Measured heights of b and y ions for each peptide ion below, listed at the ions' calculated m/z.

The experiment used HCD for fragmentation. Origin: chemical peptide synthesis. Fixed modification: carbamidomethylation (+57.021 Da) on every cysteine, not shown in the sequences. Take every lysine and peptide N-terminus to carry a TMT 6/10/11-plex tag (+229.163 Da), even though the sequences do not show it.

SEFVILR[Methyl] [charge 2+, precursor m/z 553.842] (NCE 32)
189.135 : 1000 = y1 | 302.219 : 90 = y2 | 317.202 : 90 = b1 | 415.303 : 30 = y3 | 446.245 : 160 = b2
514.371 : 20 = y4 | 593.313 : 170 = b3 | 661.440 : 60 = y5 | 692.382 : 370 = b4 | 790.482 : 40 = y6
805.466 : 380 = b5 | 918.550 : 80 = b6

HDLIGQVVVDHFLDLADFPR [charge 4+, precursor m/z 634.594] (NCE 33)
241.632 : 210 = b2++ | 272.172 : 130 = y2 | 298.174 : 460 = b3++ | 354.716 : 170 = b4++ | 383.226 : 130 = b5++
417.211 : 90 = y7++ | 419.240 : 460 = y3 | 447.256 : 400 = b6++ | 482.256 : 610 = b2 | 496.790 : 200 = b7++
534.267 : 140 = y4 | 595.340 : 1000 = b3 | 605.304 : 90 = y5 | 615.817 : 170 = y10++ | 673.330 : 110 = y11++
708.424 : 270 = b4 | 718.388 : 100 = y6 | 722.865 : 160 = y12++ | 765.446 : 130 = b5 | 772.399 : 620 = y13++
821.933 : 410 = y14++ | 833.415 : 200 = y7 | 893.504 : 180 = b6 | 909.491 : 190 = b14++ | 914.473 : 460 = y16++
946.499 : 210 = y8 | 1093.568 : 120 = y9 | 1345.654 : 110 = y11

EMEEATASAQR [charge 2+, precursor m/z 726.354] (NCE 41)
175.119 : 1000 = y1 | 303.178 : 110 = y2 | 359.213 : 680 = b1 | 374.215 : 90 = y3 | 461.247 : 100 = y4
490.253 : 270 = b2 | 532.284 : 120 = y5 | 619.296 : 490 = b3 | 633.331 : 130 = y6 | 704.369 : 370 = y7
748.339 : 750 = b4 | 819.376 : 610 = b5 | 833.411 : 260 = y8 | 920.423 : 340 = b6 | 962.454 : 160 = y9
991.460 : 180 = b7 | 1078.492 : 170 = b8 | 1093.494 : 360 = y10 | 1149.530 : 50 = b9

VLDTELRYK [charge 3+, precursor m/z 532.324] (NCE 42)
329.239 : 580 = b1 | 348.224 : 60 = y3++ | 376.276 : 520 = y1 | 404.766 : 1000 = y4++ | 442.323 : 210 = b2
469.287 : 30 = y5++ | 519.811 : 590 = y6++ | 528.816 : 70 = b7++ | 539.339 : 570 = y2 | 557.350 : 700 = b3
577.324 : 40 = y7++ | 633.866 : 110 = y8++ | 658.397 : 190 = b4 | 787.440 : 260 = b5 | 808.524 : 20 = y4
900.524 : 40 = b6 | 1038.615 : 20 = y6 | 1153.641 : 20 = y7 | 1266.725 : 30 = y8

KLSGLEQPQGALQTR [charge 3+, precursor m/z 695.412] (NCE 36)
175.119 : 120 = y1 | 276.167 : 30 = y2 | 294.218 : 70 = b1++ | 350.760 : 60 = b2++ | 394.276 : 100 = b3++
404.225 : 60 = y3 | 422.786 : 190 = b4++ | 435.743 : 180 = y8++ | 479.328 : 210 = b5++ | 517.309 : 30 = y4
543.850 : 820 = b6++ | 587.428 : 60 = b1 | 588.346 : 40 = y5 | 607.879 : 1000 = b7++ | 645.368 : 310 = y6
656.405 : 30 = b8++ | 720.435 : 60 = b9++ | 748.945 : 80 = b10++ | 773.426 : 140 = y7 | 784.464 : 100 = b11++
841.006 : 30 = b12++ | 844.566 : 60 = b4 | 870.479 : 920 = y8 | 957.650 : 60 = b5 | 998.538 : 150 = y9
1086.692 : 170 = b6 | 1127.580 : 70 = y10 | 1214.751 : 180 = b7 | 1297.686 : 30 = y12 | 1384.718 : 50 = y13
1497.802 : 30 = y14

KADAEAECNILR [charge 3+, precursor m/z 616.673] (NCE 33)
175.119 : 280 = y1 | 288.203 : 50 = y2 | 294.218 : 80 = b1++ | 329.736 : 50 = b2++ | 387.250 : 1000 = b3++
401.287 : 30 = y3 | 422.768 : 70 = b4++ | 487.290 : 260 = b5++ | 515.330 : 20 = y4 | 522.808 : 140 = b6++
587.329 : 250 = b7++ | 587.428 : 20 = b1 | 667.345 : 160 = b8++ | 675.361 : 100 = y5 | 724.366 : 380 = b9++
773.492 : 20 = b3 | 780.908 : 120 = b10++ | 804.403 : 50 = y6 | 837.450 : 80 = b11++ | 875.440 : 100 = y7
973.572 : 10 = b5 | 1004.483 : 30 = y8 | 1075.520 : 260 = y9 | 1173.652 : 10 = b7 | 1190.547 : 20 = y10
1261.584 : 30 = y11

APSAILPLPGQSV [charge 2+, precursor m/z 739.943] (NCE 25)
205.118 : 10 = y2 | 301.207 : 20 = b1 | 333.177 : 20 = y3 | 487.251 : 1000 = y5 | 556.329 : 20 = b4
669.413 : 130 = b5 | 697.388 : 180 = y7 | 782.497 : 470 = b6 | 810.472 : 50 = y8 | 879.550 : 30 = b7
992.634 : 890 = b8 | 1146.708 : 10 = b10

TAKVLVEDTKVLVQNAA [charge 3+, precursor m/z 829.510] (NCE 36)
161.092 : 143 = y2 | 275.135 : 102 = y3 | 331.218 : 143 = b1 | 380.260 : 265 = b3++ | 402.255 : 82 = b2
403.194 : 102 = y4 | 429.794 : 531 = b4++ | 486.336 : 1000 = b5++ | 535.871 : 510 = b6++ | 600.392 : 306 = b7++
657.905 : 796 = b8++ | 708.429 : 102 = b9++ | 759.513 : 102 = b3 | 887.058 : 429 = b10++ | 936.592 : 429 = b11++
971.665 : 102 = b5 | 993.134 : 490 = b12++ | 1042.669 : 286 = b13++ | 1070.734 : 61 = b6 | 1071.672 : 41 = y8
1106.698 : 122 = b14++ | 1163.719 : 41 = b15++ | 1172.720 : 61 = y9 | 1199.776 : 41 = b7 | 1287.747 : 20 = y10
1314.803 : 122 = b8 | 1415.851 : 20 = b9 | 1416.790 : 41 = y11 | 1515.858 : 20 = y12

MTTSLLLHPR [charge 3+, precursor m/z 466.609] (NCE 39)
175.119 : 430 = y1 | 205.119 : 170 = y3++ | 261.661 : 50 = y4++ | 272.172 : 810 = y2 | 318.203 : 20 = y5++
361.211 : 220 = b1 | 409.231 : 550 = y3 | 462.258 : 230 = b2 | 522.315 : 830 = y4 | 563.306 : 340 = b3
635.399 : 560 = y5 | 650.338 : 1000 = b4 | 748.483 : 100 = y6 | 763.422 : 480 = b5 | 835.515 : 50 = y7
876.506 : 150 = b6 | 989.590 : 20 = b7

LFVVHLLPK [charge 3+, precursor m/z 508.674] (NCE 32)
237.168 : 40 = y2++ | 343.254 : 10 = b1 | 376.276 : 110 = y1 | 413.263 : 1000 = b5++ | 418.781 : 40 = y5++
469.805 : 390 = b6++ | 473.328 : 1000 = y2 | 490.323 : 40 = b2 | 526.347 : 80 = b7++ | 586.413 : 240 = y3
589.391 : 160 = b3 | 688.460 : 580 = b4 | 699.497 : 120 = y4 | 825.518 : 70 = b5 | 836.556 : 10 = y5
938.602 : 10 = b6

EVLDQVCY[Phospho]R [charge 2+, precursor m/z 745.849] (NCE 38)
175.119 : 430 = y1 | 359.213 : 1000 = b1 | 418.149 : 140 = y2 | 458.281 : 560 = b2 | 571.365 : 320 = b3
578.179 : 130 = y3 | 677.248 : 120 = y4 | 686.392 : 1000 = b4 | 805.306 : 240 = y5 | 814.451 : 450 = b5
913.519 : 190 = b6 | 920.333 : 160 = y6 | 1033.417 : 160 = y7 | 1073.550 : 80 = b7 | 1132.486 : 180 = y8
1316.579 : 90 = b8